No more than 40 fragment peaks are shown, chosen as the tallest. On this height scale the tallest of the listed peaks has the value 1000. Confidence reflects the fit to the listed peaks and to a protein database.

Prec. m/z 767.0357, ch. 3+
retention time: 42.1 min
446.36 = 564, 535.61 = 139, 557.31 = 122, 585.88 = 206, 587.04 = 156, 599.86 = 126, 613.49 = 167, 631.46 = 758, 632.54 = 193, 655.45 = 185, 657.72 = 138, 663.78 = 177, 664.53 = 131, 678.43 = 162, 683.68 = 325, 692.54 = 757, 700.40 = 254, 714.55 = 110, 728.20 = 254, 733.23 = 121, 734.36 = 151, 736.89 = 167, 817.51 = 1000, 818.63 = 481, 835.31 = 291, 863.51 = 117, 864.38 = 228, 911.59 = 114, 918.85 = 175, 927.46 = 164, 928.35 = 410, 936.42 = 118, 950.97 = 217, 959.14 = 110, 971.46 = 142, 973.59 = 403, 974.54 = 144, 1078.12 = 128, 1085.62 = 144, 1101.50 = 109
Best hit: DGINGEKGEQGLQGVWGQP(+15.99)GEK
Certainty: 0.70
Other possibilities: something unlisted (confidence 0.30)
Measured neutral mass: 2298.085 Da
Fragment matches: 817.51 = y7; 631.46 = y6; 692.54 = b14++; 446.36 = y4; 818.63 = y7 isotope; 973.59 = y9; 683.68 = b14-H2O++; 835.31 = b16++; 700.40 = y13++; 632.54 = y6 isotope; 927.46 = b18++; 1085.62 = b11; 974.54 = y9 isotope; 599.86 = b12++; 863.51 = b17++; 714.55 = b7; 1101.50 = y10

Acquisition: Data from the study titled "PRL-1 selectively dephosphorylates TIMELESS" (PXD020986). The sample was taken from Drosophila melanogaster. Experimental condition: strain: S2; material: cells, immunoprecipitated gel band. Enzyme used for proteolysis: trypsin. Spectra from LTQ Orbitrap Elite, fragmentation method CID. Fragments were measured at unit resolution, so match them within 0.5 m/z.